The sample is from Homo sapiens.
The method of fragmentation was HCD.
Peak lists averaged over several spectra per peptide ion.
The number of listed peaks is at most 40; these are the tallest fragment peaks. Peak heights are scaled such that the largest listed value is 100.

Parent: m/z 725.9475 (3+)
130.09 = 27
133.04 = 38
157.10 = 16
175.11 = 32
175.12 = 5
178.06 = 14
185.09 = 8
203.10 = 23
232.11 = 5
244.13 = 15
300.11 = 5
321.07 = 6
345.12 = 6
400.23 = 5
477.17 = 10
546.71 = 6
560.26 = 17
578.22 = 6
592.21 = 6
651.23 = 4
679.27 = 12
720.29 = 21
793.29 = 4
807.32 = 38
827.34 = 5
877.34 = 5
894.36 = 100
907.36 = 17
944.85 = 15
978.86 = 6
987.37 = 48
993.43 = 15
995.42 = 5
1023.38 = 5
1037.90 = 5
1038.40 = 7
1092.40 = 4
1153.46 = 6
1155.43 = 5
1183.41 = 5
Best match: TTC(cam)C(cam)RPSC(cam)C(cam)VSSC(cam)C(cam)RPQ (prob. 99%)
PTMs: carbamidomethylation on C3, carbamidomethylation on C4, carbamidomethylation on C8, carbamidomethylation on C9, carbamidomethylation on C13 and carbamidomethylation on C14; Calculated monoisotopic mass: 2174.8206 Da; Bonds covered: 13 of 16; Order taken from the database: P6-C8, P16-Q17
Annotated peaks: 244.13 (y2) | 400.23 (y3) | 560.26 (y4) | 720.29 (y5) | 807.32 (y6) | 894.36 (y7) | 993.43 (y8) | 1153.46 (y9) | 827.34 (y13++) | 907.36 (y14++) | 987.37 (y15++) | 1037.90 (y16++) | 203.10 (b2) | 679.27 (b5) | 1023.38 (b8) | 1183.41 (b9) | 592.21 (b9++) | 877.34 (y7-NH3) | 978.86 (y15-NH3++) | 185.09 (b2-H2O) | 345.12 (b3-H2O) | 175.11 (a2) | 1155.43 (a9) | 321.07 (internal-C(cam)C(cam)) | 477.17 (internal-C(cam)C(cam)R) | 578.22 (internal-TC(cam)C(cam)R) | 133.04 (imm(C(cam))) | 1038.40 (y16++ isotope)